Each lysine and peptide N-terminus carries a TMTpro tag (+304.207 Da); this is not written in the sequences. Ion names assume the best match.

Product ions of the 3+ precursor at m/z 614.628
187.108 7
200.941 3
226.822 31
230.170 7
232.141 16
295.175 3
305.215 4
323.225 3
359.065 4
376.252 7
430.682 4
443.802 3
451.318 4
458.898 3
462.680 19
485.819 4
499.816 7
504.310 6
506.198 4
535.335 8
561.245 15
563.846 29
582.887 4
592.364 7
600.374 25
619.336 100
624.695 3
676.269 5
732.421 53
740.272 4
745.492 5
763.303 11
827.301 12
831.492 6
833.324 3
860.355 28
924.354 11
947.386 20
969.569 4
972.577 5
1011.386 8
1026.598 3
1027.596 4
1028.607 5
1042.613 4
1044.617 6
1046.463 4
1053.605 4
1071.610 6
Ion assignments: 232.141: y2+ +GR | 740.272: y6+ | 827.301: y7+ +S | 924.354: y8+ +P | 462.680: y8++ | 1011.386: y9+ +S | 506.198: y9++ | 376.252: b1+ +A | 504.310: b3+ +GA | 619.336: b4+ +D | 732.421: b5+ +I | 831.492: b6+ +V | 561.245: y5-CH4SO+ | 676.269: y6-CH4SO+ | 763.303: y7-CH4SO+ | 860.355: y8-CH4SO+ | 430.682: y8-CH4SO++ | 947.386: y9-CH4SO+ | 1046.463: y10-CH4SO+ | 187.108: internal VS | 305.215: whole tag
Best match: AGADIVSPSDMM[Oxidation]DGR
Reliability: low
Close rivals: AGADIVSPSDM[Oxidation]MDGR [low]
Too few site-determining ions to place the modification firmly.
Protein's organism: Bdellovibrio bacteriovorus
Precursor neutral mass: 1840.862 Da

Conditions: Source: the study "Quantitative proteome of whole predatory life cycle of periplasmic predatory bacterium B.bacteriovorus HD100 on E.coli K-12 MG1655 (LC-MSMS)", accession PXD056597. In terms of species, the sample is from Bdellovibrio bacteriovorus HD100. Cleavage enzyme: trypsin. The peptides were measured on Orbitrap Fusion Lumos.